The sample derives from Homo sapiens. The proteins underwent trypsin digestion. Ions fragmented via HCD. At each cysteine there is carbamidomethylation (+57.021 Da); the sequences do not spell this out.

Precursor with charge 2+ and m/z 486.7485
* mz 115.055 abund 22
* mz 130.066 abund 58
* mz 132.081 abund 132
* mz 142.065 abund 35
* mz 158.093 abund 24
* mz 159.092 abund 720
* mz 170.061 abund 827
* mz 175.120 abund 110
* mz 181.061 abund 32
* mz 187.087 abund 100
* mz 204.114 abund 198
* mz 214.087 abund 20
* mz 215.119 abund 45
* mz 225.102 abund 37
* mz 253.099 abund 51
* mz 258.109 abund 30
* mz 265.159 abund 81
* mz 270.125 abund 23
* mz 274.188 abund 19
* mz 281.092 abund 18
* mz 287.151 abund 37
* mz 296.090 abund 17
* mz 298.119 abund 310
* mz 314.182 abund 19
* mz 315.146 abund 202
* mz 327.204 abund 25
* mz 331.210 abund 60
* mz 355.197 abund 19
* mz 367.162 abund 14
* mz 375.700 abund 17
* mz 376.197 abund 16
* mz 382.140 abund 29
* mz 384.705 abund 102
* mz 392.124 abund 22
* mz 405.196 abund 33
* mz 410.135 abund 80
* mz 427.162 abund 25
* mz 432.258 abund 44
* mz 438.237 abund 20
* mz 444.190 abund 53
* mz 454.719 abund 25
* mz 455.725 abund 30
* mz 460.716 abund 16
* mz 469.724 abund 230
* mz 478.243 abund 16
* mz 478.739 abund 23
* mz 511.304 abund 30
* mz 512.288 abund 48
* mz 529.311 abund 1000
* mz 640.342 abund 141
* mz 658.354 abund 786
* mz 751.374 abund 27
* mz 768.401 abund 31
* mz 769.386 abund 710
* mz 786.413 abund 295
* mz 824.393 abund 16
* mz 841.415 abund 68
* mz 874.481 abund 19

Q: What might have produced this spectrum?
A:
1. WQQ(+0.98)PTGVR	firm, 99%

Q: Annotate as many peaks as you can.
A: 175.12 is y1 +R | 274.19 is y2 +V | 331.21 is y3 +G | 432.26 is y4 +T | 529.31 is y5 +P | 265.16 is y5^2 | 658.35 is y6 +Q(+0.98) | 786.41 is y7 +Q | 315.15 is b2 +WQ | 444.19 is b3 +Q(+0.98) | 158.09 is y1-NH3 | 314.18 is y3-NH3 | 511.30 is y5-H2O | 512.29 is y5-NH3 | 640.34 is y6-H2O | 768.40 is y7-H2O | 769.39 is y7-NH3 | 384.71 is y7-H2O^2 | 298.12 is b2-NH3 | 427.16 is b3-NH3 | 287.15 is a2 | 258.11 is int. QQ(+0.98) | 355.20 is int. PTGV | 159.09 is immonium W

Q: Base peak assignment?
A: m/z 529.311 = y5; the last 5 residues (PTGVR), charge 1+.

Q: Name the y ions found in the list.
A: y1, y2, y3, y4, y5, y6 and y7.

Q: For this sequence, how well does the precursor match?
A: Error in ppm: 0.0 (calculated m/z 486.7485).

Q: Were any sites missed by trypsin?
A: Zero missed sites.